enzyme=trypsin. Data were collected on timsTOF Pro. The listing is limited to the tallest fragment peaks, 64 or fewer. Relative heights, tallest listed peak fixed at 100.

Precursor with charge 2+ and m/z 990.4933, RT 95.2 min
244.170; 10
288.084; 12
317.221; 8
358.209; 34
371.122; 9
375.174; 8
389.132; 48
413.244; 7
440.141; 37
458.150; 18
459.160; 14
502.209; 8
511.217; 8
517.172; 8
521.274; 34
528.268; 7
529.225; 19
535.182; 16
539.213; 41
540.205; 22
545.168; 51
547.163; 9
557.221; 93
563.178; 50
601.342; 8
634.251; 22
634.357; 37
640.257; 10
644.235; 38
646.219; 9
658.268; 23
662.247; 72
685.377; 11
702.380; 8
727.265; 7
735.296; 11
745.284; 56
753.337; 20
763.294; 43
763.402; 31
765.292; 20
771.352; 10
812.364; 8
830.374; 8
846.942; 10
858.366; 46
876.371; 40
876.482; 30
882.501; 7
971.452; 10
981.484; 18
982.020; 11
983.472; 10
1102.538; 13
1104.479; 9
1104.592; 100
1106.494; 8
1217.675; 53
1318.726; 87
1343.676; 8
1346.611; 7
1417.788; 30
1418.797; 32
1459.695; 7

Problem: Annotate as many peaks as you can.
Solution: y2 (244.170) | b3 (288.084) | y3 (358.209) | b4-18 (371.122) | b4 (389.132) | y4 (521.274) | a5 (535.182) | b5-18 (545.168) | b5 (563.178) | a6 (634.251) | y5 (634.357) | b6-18 (644.235) | b6 (662.247) | a7 (735.296) | b7-18 (745.284) | b7 (763.294) | y6 (763.402) | y14^2 (846.942) | b8-18 (858.366) | b8 (876.371) | y7 (876.482) | b9-18 (971.452) | precursor-18^2 (981.484) | b10 (1104.479) | y9 (1104.592) | y10 (1217.675) | y11 (1318.726) | b12 (1346.611) | y12 (1417.788) | y12 M+1 (1418.797) | b13 (1459.695)

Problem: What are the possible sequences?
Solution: N(+0.98)GDTC(+71.04)VTLLDLELYNPK (confident, 99%)

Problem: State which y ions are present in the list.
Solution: y2, y3, y4, y5, y6, y7, y9, y10, y11, y12 and y14.

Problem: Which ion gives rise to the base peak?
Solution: The peak at m/z 1104.592 belongs to y9, i.e. the last 9 residues (LDLELYNPK), charge 1+.